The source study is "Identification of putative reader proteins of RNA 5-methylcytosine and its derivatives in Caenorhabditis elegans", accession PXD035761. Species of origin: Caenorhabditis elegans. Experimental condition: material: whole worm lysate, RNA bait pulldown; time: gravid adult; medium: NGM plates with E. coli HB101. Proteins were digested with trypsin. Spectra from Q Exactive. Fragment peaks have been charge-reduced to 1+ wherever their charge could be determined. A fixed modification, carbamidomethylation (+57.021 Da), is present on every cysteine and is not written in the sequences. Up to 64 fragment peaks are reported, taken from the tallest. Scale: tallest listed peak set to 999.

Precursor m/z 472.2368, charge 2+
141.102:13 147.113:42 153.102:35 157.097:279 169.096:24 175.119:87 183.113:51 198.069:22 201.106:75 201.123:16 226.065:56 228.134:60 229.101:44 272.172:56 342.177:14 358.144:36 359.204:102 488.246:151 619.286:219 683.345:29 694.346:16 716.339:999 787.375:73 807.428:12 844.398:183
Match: VGAPMEPSR (confidence 99%)
Mods: none; Backbone bonds with an ion: 7 of 8; Protein: Mediator of RNA polymerase II transcription subunit 13 (let-19, Q93442); Location: 2032-2040; Precursor neutral mass: 942.459 Da; Residues whose order the peaks leave open: P7-S8
Ion assignments: AP-CO internal at 141.102, b2 at 157.097, AP internal at 169.096, y1 at 175.119, PM-CO internal at 201.106, b3 at 228.134, PM internal at 229.101, y3-NH3 at 342.177, PME internal at 358.144, y3 at 359.204, y4 at 488.246, y5 at 619.286, y6 at 716.339, y7 at 787.375, y8 at 844.398